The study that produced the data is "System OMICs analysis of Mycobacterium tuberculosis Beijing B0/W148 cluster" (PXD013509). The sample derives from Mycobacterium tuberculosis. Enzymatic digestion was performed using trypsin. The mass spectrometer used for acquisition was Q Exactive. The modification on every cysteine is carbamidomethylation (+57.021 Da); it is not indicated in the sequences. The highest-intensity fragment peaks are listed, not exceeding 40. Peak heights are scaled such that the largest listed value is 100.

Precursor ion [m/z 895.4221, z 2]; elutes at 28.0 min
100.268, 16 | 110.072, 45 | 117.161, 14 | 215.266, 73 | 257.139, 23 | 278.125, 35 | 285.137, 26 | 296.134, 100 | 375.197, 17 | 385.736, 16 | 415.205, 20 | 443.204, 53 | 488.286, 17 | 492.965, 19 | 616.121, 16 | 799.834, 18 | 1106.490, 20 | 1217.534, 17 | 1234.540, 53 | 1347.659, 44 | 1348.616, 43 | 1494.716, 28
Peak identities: 375.197: y3+ +AER, 488.286: y4+ +L, 1106.490: y10+, 1234.540: y11+ +Q, 1347.659: y12+ +I, 1494.716: y13+ +F, 296.134: b3+ +ASH, 443.204: b4+ +F, 1217.534: y11-NH3+, 278.125: b3-H2O+, 415.205: a4+, 110.072: immonium H
ID: ASHFIQEDSGTELAER (90%)
Mods: none | Chemical formula: C75H116N22O29 | Monoisotopic mass: 1788.8279 Da | Error: +1.0 ppm | Bonds covered: 6 of 15 | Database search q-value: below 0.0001 | Protein match: Haloalkane dehalogenase 1 (dhmA1, P9WMS3) | Protein's organism: Mycobacterium tuberculosis | Observed mass: 1788.830 Da